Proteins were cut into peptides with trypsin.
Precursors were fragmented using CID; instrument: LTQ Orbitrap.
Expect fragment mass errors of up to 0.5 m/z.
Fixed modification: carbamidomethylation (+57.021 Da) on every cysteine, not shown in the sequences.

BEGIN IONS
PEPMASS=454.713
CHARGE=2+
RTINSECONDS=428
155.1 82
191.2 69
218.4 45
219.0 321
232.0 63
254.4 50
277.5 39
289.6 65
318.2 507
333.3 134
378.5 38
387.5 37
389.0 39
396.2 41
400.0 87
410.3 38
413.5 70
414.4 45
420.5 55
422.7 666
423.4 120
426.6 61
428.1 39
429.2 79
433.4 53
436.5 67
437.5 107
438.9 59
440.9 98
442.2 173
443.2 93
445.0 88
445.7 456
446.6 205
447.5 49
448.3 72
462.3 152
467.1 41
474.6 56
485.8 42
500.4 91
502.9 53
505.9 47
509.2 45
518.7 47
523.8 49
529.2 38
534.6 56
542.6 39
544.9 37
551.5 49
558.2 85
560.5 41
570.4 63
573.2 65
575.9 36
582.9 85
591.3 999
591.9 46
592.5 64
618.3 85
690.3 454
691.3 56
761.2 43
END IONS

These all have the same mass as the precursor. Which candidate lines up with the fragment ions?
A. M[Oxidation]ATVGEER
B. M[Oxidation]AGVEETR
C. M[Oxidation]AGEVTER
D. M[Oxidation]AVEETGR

M[Oxidation]AVEETGR, option D. b and y ions matched: 4 for A, 4 for B, 3 for C and 10 for D.

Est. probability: 99%
Peak identities:
mz,ion
191.2,a2
219.0,b2
318.2,b3
333.3,y3
429.2,b4-H2O
445.7,precursor-H2O^2+
462.3,y4
558.2,b5-H2O
591.3,y5
690.3,y6
691.3,y6 isotope